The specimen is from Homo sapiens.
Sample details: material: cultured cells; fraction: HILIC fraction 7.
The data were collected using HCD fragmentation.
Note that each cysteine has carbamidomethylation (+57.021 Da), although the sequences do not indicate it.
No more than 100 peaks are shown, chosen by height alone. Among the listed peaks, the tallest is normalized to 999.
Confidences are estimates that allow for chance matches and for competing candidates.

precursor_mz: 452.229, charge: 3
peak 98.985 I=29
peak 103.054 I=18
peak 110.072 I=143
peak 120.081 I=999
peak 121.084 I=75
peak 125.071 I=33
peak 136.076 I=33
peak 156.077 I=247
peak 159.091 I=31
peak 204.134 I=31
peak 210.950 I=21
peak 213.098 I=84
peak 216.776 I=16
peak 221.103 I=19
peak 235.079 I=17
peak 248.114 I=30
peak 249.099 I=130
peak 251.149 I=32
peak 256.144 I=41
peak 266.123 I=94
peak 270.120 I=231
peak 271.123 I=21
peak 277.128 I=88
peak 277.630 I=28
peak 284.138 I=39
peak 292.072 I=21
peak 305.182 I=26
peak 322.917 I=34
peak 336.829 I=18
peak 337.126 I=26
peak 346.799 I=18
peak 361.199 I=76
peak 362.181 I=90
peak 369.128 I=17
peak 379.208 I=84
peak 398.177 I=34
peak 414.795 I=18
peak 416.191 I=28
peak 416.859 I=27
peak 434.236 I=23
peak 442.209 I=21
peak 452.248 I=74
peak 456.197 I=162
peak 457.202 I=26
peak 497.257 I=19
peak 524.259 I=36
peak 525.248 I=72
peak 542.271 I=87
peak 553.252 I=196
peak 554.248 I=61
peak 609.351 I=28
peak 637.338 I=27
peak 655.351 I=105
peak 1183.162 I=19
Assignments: y1 +H 156.077 | y2 +G 213.098 | y3 +G 270.120 | y4 +W 456.197 | y5 +P 553.252 | y5^2 277.128 | b2 +QH 266.123 | b3 +L 379.208 | b4 +Y 542.271 | b5 +I 655.351 | b2-H2O 248.114 | b2-NH3 249.099 | b3-H2O 361.199 | b3-NH3 362.181 | b4-H2O 524.259 | b4-NH3 525.248 | b5-H2O 637.338 | HL internal 251.149 | PW-CO internal 256.144 | PW internal 284.138 | imm(H) 110.072 | imm(F) 120.081 | imm(Y) 136.076 | imm(W) 159.091 | imm(F)+i 121.084 | y3+i 271.123 | y5^2+i 277.630 | y4+i 457.202
Ranking:
  QHLYIFPWGGH: high
Matched intensity: 83%
Protein match: Schlafen family member 11 (SLFN11, Q7Z7L1)
Residues the ladder does not order: Q1-H2